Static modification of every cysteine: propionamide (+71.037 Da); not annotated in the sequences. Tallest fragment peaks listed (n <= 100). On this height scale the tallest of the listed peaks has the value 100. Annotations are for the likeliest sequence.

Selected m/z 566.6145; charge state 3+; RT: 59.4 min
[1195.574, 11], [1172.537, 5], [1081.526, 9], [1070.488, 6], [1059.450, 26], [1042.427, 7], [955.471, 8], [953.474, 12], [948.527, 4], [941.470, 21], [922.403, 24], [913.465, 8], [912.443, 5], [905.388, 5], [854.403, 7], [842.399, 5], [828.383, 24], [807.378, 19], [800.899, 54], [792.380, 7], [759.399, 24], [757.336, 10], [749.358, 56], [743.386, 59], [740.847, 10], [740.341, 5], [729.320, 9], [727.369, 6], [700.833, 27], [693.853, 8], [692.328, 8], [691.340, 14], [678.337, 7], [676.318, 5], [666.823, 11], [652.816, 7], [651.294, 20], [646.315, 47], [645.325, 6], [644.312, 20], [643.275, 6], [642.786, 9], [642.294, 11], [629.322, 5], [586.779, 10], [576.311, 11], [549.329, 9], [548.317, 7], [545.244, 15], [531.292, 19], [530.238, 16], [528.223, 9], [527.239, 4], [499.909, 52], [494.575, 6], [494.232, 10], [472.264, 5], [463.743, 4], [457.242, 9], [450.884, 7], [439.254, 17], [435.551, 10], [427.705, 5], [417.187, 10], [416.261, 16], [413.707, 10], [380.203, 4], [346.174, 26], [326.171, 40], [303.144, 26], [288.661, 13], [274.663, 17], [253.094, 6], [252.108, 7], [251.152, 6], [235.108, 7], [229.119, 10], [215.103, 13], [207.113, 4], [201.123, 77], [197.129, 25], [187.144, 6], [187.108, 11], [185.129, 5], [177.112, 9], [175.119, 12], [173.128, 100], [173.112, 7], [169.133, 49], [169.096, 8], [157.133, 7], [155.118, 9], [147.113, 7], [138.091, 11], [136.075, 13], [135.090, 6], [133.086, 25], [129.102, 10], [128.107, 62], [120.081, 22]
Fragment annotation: 303.144 y2 +HF; 417.187 y3 +N; 545.244 y4 +Q; 644.312 y5 +V; 807.378 y6 +Y; 922.403 y7 +D; 1059.450 y8 +H; 530.238 y8 2+; 1172.537 y9 +L; 586.779 y9 2+; 651.294 y10 2+ +E; 700.833 y11 2+ +V; 749.358 y12 2+ +P; 499.909 y12 3+; 201.123 b2 +VT; 528.223 y4-NH3; 905.388 y7-NH3; 1042.427 y8-NH3; 642.294 y10-H2O 2+; 642.786 y10-NH3 2+; 692.328 y11-NH3 2+; 740.341 y12-H2O 2+; 740.847 y12-NH3 2+; 173.128 a2; 326.171 PVE internal; 439.254 PVEL internal; 576.311 PVELH internal; 691.340 PVELHD internal; 120.081 imm. F; 136.075 imm. Y
Top hit: VTPVELHDYVQNHF, probability 0.99
Theoretical neutral mass: 1696.8209 Da
Error: +0.4 ppm
Cleavages seen: 11 of 13

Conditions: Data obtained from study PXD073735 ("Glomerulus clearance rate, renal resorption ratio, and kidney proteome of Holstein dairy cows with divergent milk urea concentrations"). The material is from Bos taurus. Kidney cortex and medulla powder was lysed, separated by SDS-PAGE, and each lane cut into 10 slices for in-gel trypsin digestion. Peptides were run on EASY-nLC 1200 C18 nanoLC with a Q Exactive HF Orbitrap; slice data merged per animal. Digestion was done with trypsin. Measurements were performed with Q Exactive HF as the instrument.